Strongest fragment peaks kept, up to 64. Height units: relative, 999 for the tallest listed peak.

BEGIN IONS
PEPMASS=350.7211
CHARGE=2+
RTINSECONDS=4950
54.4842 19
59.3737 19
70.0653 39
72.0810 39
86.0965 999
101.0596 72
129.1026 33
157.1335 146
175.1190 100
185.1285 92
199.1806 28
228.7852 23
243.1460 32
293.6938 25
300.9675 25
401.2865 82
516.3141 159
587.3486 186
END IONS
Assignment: LAALNAK (confidence 85%); something unlisted (confidence 15%)
Precursor error: -0.4 ppm
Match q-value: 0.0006
Organism: Caenorhabditis elegans
Neutral mass: 699.428 Da
Residues the ladder does not order: A3-K7
Identified fragments: 516.3141 is y5 | 587.3486 is y6 | 185.1285 is b2 | 129.1026 is y1-H2O | 157.1335 is a2 | 86.0965 is imm. L/I

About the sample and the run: Source species: Caenorhabditis elegans. The study asks how C. elegans encodes a learned salt concentration, and seeks neuronal targets of the kinase PKC-1. Neuron-specific proteins were biotinylated by pan-neuronal TurboID and enriched with streptavidin. Total and phosphopeptide profiles were then compared between pkc-1 loss-of-function mutants and worms expressing gain-of-function pkc-1 pan-neuronally, in triplicate. Sample conditions: material: whole animals, neuronal proteins labelled by TurboID; genotype: pkc-1(nj3) loss of function; pan-neuronal TurboID; time: young adult; extract: streptavidin-enriched proteins, total peptides. Proteolysis was carried out with trypsin. Instrument = Q Exactive HF; fragmentation = HCD.